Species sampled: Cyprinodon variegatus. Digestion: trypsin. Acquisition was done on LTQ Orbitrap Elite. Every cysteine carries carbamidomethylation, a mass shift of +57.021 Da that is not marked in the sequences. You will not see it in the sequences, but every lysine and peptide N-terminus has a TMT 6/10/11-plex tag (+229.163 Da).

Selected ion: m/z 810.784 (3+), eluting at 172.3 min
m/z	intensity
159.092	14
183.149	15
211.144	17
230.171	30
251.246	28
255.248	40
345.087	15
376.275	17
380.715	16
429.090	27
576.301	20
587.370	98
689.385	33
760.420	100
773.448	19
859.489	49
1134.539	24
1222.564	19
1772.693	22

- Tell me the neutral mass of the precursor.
  (m/z − 1.00728) × 3 = 2429.330 Da.

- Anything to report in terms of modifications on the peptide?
  No, there is none to report.

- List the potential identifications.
  SCVLAVCDSPLLIWPNK, probability 99%

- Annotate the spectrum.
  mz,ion
159.092,immonium W
183.149,int PL-CO
211.144,int PL
230.171,whole tag
376.275,y1
576.301,b3
587.370,y3
689.385,b4
760.420,b5
773.448,y4
859.489,b6
1134.539,b8

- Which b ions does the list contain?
  b3, b4, b5, b6 and b8.